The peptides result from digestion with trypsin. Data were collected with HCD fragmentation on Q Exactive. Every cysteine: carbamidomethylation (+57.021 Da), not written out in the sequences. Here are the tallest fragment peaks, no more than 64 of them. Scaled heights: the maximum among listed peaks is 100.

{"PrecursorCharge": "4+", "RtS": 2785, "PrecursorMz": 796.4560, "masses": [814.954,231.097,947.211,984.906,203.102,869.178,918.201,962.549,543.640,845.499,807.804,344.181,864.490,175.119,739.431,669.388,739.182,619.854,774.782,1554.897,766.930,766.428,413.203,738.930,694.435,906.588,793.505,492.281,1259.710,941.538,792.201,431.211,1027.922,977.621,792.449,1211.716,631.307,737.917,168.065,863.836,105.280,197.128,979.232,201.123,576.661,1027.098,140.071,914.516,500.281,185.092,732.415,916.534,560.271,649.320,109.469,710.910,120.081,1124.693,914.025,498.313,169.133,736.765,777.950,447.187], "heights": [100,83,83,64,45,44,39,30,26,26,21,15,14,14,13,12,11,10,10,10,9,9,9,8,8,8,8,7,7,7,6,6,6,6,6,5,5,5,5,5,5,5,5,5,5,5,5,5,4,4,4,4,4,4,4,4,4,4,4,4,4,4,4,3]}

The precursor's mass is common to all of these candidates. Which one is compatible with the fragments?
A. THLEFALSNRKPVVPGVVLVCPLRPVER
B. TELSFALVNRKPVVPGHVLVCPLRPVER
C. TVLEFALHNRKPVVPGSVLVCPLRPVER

Choice B (TELSFALVNRKPVVPGHVLVCPLRPVER). The b and y ions that match come to 6 for A, 29 for B and 6 for C.

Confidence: near certain
Labelled peaks:
- 175.119: y1
- 500.281: y4
- 619.854: y10++
- 669.388: y11++
- 737.917: y12++
- 492.281: y12+++
- 766.428: y13++
- 814.954: y14++
- 543.640: y14+++
- 864.490: y15++
- 576.661: y15+++
- 914.025: y16++
- 962.549: y17++
- 736.765: y19+++
- 774.782: y20+++
- 807.804: y21+++
- 845.499: y22+++
- 869.178: y23+++
- 918.201: y24+++
- 947.211: y25+++
- 984.906: y26+++
- 738.930: y26++++
- 1027.922: y27+++
- 231.097: b2
- 344.181: b3
- 431.211: b4
- 649.320: b6
- 1259.710: b11
- 1554.897: b14
- 777.950: b14++
- 413.203: b4-H2O
- 560.271: b5-H2O
- 631.307: b6-H2O
- 914.516: b17-H2O++
- 203.102: a2
- 792.201: precursor-NH3++++
- 169.133: int. PV-CO
- 197.128: int. PV
- 201.123: int. LS
- 498.313: int. VNRK
- 120.081: immonium F
- 739.182: y26++++ isotope
- 739.431: y26++++ 2nd isotope
- 766.930: y13++ isotope
- 792.449: precursor-NH3++++ isotope